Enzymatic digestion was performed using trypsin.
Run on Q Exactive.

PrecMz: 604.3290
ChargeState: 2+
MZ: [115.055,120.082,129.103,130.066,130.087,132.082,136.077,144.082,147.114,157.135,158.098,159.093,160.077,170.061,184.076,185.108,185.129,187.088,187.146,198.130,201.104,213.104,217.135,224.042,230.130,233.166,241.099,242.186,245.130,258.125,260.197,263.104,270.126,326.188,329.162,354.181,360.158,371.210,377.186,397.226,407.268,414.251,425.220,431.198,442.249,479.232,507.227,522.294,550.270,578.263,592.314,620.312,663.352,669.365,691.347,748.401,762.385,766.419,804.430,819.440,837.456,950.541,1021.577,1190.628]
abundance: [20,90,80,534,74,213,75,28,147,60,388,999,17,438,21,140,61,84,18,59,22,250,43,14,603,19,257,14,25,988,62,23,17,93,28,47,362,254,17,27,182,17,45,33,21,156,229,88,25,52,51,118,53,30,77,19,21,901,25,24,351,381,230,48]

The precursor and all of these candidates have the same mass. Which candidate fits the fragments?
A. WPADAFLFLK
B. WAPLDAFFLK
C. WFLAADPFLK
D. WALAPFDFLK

D, peptide WALAPFDFLK. The b and y ions that match come to 4 for A, 6 for B, 4 for C and 12 for D.

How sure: 0.99
Annotation: 147.114 = y1 +K, 260.197 = y2 +L, 407.268 = y3 +F, 522.294 = y4 +D, 669.365 = y5 +F, 766.419 = y6 +P, 837.456 = y7 +A, 950.541 = y8 +L, 1021.577 = y9 +A, 258.125 = b2 +WA, 371.210 = b3 +L, 442.249 = b4 +A, 129.103 = y1-H2O, 130.087 = y1-NH3, 242.186 = y2-H2O, 748.401 = y6-H2O, 819.440 = y7-H2O, 230.130 = a2, 414.251 = a4, 157.135 = int AL-CO, 185.129 = int AL, 217.135 = int PF-CO, 245.130 = int PF, 263.104 = int FD, 360.158 = int PFD, 431.198 = int APFD, 507.227 = int PFDF, 620.312 = int PFDFL, 120.082 = imm(F), 159.093 = imm(W)